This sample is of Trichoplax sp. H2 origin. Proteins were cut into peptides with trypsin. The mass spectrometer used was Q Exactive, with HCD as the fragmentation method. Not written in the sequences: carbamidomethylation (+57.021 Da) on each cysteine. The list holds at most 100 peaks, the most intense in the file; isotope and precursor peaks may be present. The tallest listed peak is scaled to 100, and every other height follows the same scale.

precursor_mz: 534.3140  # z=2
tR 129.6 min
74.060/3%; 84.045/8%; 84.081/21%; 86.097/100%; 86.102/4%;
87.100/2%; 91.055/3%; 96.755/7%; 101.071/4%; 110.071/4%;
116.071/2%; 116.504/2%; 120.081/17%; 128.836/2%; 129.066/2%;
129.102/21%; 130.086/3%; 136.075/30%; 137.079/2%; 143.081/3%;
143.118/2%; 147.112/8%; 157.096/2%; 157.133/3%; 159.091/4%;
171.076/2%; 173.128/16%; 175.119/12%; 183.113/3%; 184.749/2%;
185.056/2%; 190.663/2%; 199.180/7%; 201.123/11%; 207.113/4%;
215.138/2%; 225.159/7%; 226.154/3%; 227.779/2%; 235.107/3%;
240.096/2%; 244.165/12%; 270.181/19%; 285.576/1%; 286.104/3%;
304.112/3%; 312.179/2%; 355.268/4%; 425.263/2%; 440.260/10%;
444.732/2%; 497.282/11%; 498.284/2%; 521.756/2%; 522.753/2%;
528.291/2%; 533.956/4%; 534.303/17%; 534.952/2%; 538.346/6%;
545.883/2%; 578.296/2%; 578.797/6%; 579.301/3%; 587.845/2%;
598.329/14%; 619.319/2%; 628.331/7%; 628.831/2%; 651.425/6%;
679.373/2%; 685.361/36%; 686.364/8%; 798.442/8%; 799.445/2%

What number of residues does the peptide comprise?
11 residues.

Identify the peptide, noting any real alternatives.
VGLISTGPPAR (secure)

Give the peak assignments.
74.060 -> imm(T) | 86.097 -> imm(L/I) | 87.100 -> imm(L/I) isotope | 129.102 -> a2 | 157.096 -> b2 | 173.128 -> internal IS-CO | 175.119 -> y1 | 183.113 -> internal IS-H2O | 201.123 -> internal IS | 270.181 -> b3 | 440.260 -> y4 | 497.282 -> y5 | 498.284 -> y5 isotope | 598.329 -> y6 | 685.361 -> y7 | 686.364 -> y7 isotope | 798.442 -> y8 | 799.445 -> y8 isotope

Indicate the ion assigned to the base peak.
Ion imm(L/I) is the peak at m/z 86.097: the immonium ion of leucine or isoleucine.

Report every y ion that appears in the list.
y1, y4, y5, y6, y7 and y8.